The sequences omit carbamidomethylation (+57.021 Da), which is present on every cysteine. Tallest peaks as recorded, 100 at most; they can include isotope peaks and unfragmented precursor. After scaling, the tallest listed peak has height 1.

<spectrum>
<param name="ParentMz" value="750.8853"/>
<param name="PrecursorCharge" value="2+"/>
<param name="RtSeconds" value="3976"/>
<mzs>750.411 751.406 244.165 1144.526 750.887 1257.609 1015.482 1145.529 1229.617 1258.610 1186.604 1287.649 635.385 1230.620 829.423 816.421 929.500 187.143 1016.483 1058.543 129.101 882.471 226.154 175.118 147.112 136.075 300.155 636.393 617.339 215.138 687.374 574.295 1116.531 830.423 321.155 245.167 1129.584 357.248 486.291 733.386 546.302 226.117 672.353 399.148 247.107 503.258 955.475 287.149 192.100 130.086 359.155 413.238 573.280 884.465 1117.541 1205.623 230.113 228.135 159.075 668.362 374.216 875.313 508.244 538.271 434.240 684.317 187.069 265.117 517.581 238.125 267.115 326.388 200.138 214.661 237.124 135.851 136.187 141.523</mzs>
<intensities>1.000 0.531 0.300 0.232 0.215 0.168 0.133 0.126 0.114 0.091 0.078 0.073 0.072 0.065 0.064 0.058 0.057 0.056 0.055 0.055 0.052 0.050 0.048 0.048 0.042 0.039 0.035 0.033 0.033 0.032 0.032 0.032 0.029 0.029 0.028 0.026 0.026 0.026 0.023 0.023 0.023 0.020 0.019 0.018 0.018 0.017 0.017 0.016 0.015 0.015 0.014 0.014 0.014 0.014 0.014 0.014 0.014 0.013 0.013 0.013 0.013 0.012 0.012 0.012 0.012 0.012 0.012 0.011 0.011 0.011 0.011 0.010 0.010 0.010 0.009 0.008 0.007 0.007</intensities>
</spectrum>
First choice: FRLEAPDADELPK 99%
PTMs: none; Molecular formula: C67H105N17O22; Matched intensity: 43%; Backbone bonds with an ion: 7 of 12; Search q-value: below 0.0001; Protein match: Aconitate hydratase, mitochondrial (ACO2, Q99798); Species: Homo sapiens; Observed mass: 1499.756 Da; Stretches of unproven order: F1-E4, P6-D7, A8-D9
Peak identities: 129.101 = y1-H2O; 130.086 = y1-NH3; 147.112 = y1; 159.075 = internal DA-CO; 187.069 = internal DA; 226.154 = y2-H2O; 244.165 = y2; 245.167 = y2 M+1; 287.149 = b2-NH3; 357.248 = y3; 399.148 = internal PDAD; 486.291 = y4; 508.244 = b9++; 546.302 = b4; 617.339 = b5; 672.353 = y6; 750.887 = precursor++; 829.423 = b7; 830.423 = b7 M+1; 955.475 = y9; 1015.482 = b9; 1016.483 = b9 M+1; 1116.531 = a10; 1117.541 = a10 M+1; 1144.526 = b10; 1145.529 = b10 M+1; 1229.617 = a11; 1230.620 = a11 M+1; 1257.609 = b11; 1258.610 = b11 M+1

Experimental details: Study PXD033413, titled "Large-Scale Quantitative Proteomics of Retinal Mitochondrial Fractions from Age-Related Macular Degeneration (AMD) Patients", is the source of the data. Sample: Homo sapiens. Conditions of this sample: material: retinal pigment epithelium, organelle-enriched fraction; clinical group: early AMD (Minnesota Grading System stage 2). Cleavage enzyme: trypsin. The spectra were recorded on Orbitrap Fusion Lumos.